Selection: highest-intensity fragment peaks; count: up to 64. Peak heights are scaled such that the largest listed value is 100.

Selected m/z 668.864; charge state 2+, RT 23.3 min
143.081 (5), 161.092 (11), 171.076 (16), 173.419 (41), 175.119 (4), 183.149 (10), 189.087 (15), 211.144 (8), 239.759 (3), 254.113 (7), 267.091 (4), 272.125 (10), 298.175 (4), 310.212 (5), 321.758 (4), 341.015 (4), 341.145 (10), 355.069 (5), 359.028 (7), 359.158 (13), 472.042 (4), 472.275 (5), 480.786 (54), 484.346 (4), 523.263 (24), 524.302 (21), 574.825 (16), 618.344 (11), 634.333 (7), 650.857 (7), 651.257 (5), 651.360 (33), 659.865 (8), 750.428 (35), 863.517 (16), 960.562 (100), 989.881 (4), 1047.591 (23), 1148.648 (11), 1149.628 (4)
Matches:
1) TSTSPIVKSFNR | confident
Explained intensity: 79%
Cleavages seen: 9 of 11
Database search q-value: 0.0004
Measured neutral mass: 1335.713 Da
Peak assignments:
m/z 161.092: a2
m/z 171.076: b2-H2O
m/z 175.119: y1
m/z 183.149: internal PI-CO
m/z 189.087: b2
m/z 211.144: internal PI
m/z 272.125: b3-H2O
m/z 298.175: internal SPI
m/z 310.212: internal PIV
m/z 359.158: b4-H2O
m/z 472.275: y8-NH3++
m/z 480.786: y8++
m/z 523.263: y4
m/z 524.302: y9++
m/z 574.825: y10++
m/z 618.344: y11++
m/z 634.333: y5-NH3
m/z 651.360: y5
m/z 659.865: parent-H2O++
m/z 750.428: y6
m/z 863.517: y7
m/z 960.562: y8
m/z 1047.591: y9
m/z 1148.648: y10

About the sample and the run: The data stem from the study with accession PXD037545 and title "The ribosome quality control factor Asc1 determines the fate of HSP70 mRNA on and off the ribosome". The sample was sourced from Saccharomyces cerevisiae. Recorded for this sample: strain: BY4741; material: cell lysate; genotype: Asc1-3xFLAG tagged; treatment: heat shock 42°C; time: 1 h; medium: YPD; extract: anti-FLAG immunoprecipitation. Proteolysis: trypsin. Instrument for these spectra: Orbitrap Fusion.